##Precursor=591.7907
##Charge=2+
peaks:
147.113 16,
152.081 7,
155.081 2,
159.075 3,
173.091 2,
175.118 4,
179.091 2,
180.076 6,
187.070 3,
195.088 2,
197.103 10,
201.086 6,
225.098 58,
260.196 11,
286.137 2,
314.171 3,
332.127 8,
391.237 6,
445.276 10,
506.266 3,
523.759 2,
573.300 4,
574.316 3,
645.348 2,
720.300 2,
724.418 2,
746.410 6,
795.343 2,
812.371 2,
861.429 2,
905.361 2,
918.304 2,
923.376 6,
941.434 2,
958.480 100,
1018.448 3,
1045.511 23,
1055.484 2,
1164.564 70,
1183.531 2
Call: HSPDTAEGQLK 99%
Mods: none | Chemical formula: C49H79N15O19 | Theoretical neutral mass: 1181.5677 Da | Precursor mass error: -0.7 ppm | Cleavages seen: 9 of 10 | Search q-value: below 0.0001 | Source protein: Rapamycin-insensitive companion of mTOR (RICTOR, Q6R327) | Protein positions: 264-274 | Protein's organism: Homo sapiens | Precursor neutral mass: 1181.567 Da
Peaks accounted for: y1+ = 147.113 | y2+ = 260.196 | y4+ = 445.276 | y5+ = 574.316 | y6+ = 645.348 | y7+ = 746.410 | y8+ = 861.429 | y9+ = 958.480 | y10+ = 1045.511 | b2+ = 225.098 | b9+ = 923.376 | y6-H2O++ = 314.171 | b7-H2O+ = 720.300 | b9-H2O+ = 905.361 | b10-H2O+ = 1018.448 | a2+ = 197.103 | internal TA-H2O = 155.081 | internal EG-CO = 159.075 | internal TA = 173.091 | internal EG = 187.070 | internal AE = 201.086

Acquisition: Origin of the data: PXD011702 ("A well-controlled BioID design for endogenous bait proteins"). Taxonomy: Homo sapiens. HCT116 cells, doxorubicin 1 µM and biotin 50 µM for 24 h, RIPA lysis, streptavidin bead enrichment of biotinylated proteins, on-bead trypsin digestion, label-free LC-MS/MS on Q Exactive (HCD). Enzymatic digestion was performed using trypsin. Spectra were acquired on Q Exactive. The software merged each recognised isotope cluster into one peak at charge 1.